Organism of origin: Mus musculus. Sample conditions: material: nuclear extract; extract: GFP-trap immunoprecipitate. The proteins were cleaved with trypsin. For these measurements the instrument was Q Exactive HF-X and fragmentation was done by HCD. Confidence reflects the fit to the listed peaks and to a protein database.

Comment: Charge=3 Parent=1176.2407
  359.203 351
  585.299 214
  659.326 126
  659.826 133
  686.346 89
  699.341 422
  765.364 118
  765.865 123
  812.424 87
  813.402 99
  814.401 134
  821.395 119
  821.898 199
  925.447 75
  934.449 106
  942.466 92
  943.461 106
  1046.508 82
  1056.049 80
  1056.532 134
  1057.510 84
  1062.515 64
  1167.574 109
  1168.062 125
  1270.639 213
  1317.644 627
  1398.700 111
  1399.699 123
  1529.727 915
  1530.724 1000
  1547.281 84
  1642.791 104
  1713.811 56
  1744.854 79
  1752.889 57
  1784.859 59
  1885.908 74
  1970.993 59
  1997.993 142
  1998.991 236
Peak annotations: y3 (359.203), b5 (585.299), y12^2+ (659.326), y12^2+ M+1 (659.826), b6 (686.346), y6 (699.341), y14^2+ (765.364), y14^2+ M+1 (765.865), y7 (812.424), y15-17^2+ (813.402), b7 (814.401), b14^2+ (821.395), y15^2+ (821.898), b8-17 (925.447), b17-17^2+ (934.449), b8 (942.466), y18^2+ (943.461), y9 (1062.515), b11 (1270.639), y12 (1317.644), b12 (1398.700), b12 M+1 (1399.699), y14 (1529.727), y14 M+1 (1530.724), y15 (1642.791), y18 (1885.908), b18 (1997.993), b18 M+1 (1998.991)
What it could be: {"REDAITQQNTIQNEAATLPDPGTSYLPQDPSR": 0.90}
Formula: C148H236N44O56
Calculated monoisotopic mass: 3525.6972 Da
Mass error: +0.9 ppm
Explained intensity: 86%
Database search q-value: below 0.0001
Protein match: PRKC apoptosis WT1 regulator protein (Pawr, Q925B0)
Protein positions: 182-213
Precursor neutral mass: 3525.700 Da